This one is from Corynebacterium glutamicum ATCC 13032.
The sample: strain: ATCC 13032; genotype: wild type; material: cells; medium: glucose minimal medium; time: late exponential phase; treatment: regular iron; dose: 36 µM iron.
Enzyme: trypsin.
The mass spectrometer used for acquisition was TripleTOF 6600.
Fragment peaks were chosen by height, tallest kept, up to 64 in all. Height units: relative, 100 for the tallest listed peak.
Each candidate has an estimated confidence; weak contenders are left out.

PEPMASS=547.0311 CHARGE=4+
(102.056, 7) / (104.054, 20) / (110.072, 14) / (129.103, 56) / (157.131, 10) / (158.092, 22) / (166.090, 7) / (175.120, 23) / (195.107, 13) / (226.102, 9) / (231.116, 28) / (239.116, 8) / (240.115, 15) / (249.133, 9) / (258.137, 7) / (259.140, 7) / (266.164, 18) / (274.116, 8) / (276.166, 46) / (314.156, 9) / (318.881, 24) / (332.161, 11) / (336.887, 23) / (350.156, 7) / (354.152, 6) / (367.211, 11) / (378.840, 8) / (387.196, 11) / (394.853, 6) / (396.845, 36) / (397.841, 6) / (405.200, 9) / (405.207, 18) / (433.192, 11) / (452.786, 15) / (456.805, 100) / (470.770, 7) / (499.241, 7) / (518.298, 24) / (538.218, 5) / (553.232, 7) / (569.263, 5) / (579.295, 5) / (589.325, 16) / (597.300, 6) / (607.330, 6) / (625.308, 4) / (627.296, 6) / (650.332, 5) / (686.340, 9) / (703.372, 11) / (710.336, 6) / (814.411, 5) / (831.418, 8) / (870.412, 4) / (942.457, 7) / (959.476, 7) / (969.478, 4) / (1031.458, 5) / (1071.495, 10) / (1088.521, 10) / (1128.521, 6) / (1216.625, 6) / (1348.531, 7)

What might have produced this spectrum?
1. KHTETMAAVKEQQNALETR | almost certain, 99%

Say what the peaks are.
m/z 276.166: y2
m/z 518.298: y4
m/z 175.120: y1
m/z 158.092: y1-17
m/z 104.054: immonium M
m/z 405.207: y3
m/z 266.164: b2
m/z 589.325: y5
m/z 240.115: b4-17^2+
m/z 110.072: immonium H
m/z 703.372: y6
m/z 367.211: b3
m/z 387.196: y3-18
m/z 1071.495: y9-17
m/z 1088.521: y9
m/z 249.133: b2-17
m/z 686.340: y18^3+
m/z 239.116: internal HT
m/z 831.418: y7
m/z 166.090: b4^3+
m/z 942.457: y8-17
m/z 259.140: y2-17
m/z 102.056: immonium E
m/z 959.476: y8
m/z 1216.625: y10
m/z 597.300: b5
m/z 710.336: b6-18
m/z 579.295: b5-18
m/z 814.411: y7-17
m/z 870.412: b8
m/z 969.478: b9

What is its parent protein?
Cell wall synthesis protein Wag31 (Cgl2150, Q8NNN8), residues 305 to 323.

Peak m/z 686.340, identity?
For m/z 686.340, the assignment is y18^3+: the last 18 residues (HTETMAAVKEQQNALETR), charge 3+.